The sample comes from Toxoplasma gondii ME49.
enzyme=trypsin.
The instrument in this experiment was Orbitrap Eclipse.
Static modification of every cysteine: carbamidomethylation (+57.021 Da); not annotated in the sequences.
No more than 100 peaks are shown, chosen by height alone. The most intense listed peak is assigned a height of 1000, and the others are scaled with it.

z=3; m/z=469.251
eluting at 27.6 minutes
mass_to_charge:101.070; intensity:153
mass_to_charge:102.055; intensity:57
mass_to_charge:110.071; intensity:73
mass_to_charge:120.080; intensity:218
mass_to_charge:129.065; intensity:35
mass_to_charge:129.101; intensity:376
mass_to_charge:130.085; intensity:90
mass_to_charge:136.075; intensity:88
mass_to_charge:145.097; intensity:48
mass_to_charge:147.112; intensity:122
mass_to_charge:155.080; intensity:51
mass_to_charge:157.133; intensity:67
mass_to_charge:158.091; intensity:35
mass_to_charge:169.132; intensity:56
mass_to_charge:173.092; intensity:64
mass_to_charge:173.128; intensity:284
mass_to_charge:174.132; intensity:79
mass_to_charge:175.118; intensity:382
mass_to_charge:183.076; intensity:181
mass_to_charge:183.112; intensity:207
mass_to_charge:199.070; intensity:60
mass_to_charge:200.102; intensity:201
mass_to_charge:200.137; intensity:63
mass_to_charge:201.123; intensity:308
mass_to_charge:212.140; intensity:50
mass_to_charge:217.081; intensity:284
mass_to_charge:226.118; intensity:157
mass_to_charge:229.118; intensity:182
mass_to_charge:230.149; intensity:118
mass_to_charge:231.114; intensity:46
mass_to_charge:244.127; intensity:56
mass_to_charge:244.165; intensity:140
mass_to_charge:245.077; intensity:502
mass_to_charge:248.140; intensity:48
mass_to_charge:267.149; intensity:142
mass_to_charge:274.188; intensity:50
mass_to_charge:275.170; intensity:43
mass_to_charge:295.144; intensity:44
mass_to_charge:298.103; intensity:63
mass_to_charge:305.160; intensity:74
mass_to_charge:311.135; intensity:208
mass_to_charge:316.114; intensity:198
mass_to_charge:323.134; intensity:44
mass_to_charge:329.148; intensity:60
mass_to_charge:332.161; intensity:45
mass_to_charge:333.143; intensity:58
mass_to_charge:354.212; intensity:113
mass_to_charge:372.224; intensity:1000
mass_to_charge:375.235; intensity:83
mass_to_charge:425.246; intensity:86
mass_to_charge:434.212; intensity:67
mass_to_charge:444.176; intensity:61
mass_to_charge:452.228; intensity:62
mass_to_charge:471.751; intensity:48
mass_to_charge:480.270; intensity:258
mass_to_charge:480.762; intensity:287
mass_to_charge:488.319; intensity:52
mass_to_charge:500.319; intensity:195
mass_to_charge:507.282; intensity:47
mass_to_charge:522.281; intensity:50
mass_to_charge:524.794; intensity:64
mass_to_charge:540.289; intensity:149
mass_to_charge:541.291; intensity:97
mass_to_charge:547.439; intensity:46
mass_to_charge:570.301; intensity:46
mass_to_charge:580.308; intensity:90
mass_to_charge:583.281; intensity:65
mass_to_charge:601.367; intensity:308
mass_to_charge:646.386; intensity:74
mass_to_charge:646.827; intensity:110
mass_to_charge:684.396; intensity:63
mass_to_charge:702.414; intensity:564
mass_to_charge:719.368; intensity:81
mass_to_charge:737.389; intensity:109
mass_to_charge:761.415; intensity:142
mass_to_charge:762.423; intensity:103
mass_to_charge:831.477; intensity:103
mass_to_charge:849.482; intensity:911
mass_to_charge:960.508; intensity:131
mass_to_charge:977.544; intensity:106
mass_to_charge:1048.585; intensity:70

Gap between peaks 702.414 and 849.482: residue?
The gap is 147.068, which matches phenylalanine (F), residue mass 147.068.

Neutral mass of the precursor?
It is 1404.731 Da, since (m/z − 1.00728) × 3 gives that value.

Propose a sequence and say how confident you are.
{"LDEAQFTTKPGAK": "secure, 99%"}

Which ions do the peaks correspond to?
Q immonium 101.07; E immonium 102.06; F immonium 120.08; int GA 129.07; y1-H2O 129.10; y1-NH3 130.09; y1 147.11; int PG 155.08; int AQ 200.10; y2-H2O 200.14; a2 201.12; int TK-H2O 212.14; int DE-CO 217.08; int PGA 226.12; b2 229.12; int TK 230.15; int DE 245.08; y3 275.17; int DEA-H2O 298.10; int EAQ-H2O 311.14; int DEA 316.11; int EAQ 329.15; y4-H2O 354.21; y4 372.22; y8^2 425.25; int DEAQ 444.18; y9-H2O^2 480.27; y9-NH3^2 480.76; y5 500.32; y10^2 524.79; y11-H2O^2 580.31; y6 601.37; y12^2 646.83; y7 702.41; y8-H2O 831.48; y8 849.48; y9-NH3 960.51; y9 977.54; y10 1048.59